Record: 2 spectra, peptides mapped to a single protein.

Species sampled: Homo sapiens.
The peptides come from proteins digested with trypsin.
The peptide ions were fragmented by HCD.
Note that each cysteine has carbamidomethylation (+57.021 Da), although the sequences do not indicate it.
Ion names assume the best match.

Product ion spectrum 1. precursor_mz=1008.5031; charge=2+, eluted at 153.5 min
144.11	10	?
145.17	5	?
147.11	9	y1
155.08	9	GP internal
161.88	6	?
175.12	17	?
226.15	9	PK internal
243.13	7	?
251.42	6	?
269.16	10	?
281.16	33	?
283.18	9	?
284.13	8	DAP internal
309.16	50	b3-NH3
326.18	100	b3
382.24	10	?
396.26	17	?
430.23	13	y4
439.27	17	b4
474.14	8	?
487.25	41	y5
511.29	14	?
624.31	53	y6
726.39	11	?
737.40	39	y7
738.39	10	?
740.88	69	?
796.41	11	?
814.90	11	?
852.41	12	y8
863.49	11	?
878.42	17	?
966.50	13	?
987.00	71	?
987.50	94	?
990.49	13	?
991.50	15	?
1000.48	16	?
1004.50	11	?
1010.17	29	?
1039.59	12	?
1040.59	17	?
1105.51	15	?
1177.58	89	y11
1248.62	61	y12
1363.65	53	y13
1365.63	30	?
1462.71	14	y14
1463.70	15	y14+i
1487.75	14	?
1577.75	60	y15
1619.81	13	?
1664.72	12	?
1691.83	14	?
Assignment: [Carbamyl]-GPKIDVDAPDIDIHGPDAK, probability 95%

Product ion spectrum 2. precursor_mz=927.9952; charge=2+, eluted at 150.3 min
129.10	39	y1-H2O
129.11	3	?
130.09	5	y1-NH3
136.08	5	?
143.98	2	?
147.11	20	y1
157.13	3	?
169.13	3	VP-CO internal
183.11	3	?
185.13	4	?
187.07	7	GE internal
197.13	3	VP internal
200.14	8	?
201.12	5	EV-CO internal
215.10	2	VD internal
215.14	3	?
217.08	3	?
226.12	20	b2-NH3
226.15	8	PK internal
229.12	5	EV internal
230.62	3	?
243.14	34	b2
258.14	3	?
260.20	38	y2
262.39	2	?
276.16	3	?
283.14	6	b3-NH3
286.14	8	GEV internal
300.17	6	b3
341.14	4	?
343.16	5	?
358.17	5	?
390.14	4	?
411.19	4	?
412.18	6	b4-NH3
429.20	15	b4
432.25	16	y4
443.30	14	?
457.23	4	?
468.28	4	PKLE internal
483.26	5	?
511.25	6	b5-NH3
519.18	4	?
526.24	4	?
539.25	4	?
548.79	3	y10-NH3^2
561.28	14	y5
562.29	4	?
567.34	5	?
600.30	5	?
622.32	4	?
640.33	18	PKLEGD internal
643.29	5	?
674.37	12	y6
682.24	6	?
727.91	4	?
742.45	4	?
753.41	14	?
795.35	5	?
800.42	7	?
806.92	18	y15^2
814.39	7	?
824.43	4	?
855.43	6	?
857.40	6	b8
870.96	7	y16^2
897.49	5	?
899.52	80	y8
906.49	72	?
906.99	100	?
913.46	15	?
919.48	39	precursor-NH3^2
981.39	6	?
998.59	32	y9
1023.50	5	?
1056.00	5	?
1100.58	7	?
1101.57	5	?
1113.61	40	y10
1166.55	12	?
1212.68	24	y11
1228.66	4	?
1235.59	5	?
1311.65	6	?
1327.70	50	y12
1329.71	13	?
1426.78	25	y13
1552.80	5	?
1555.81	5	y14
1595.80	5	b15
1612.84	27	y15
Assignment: [Carbamyl]-AKGEVDVDVPKLEGDLK, probability 99%

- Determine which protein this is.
  Neuroblast differentiation-associated protein AHNAK (AHNAK, Q09666).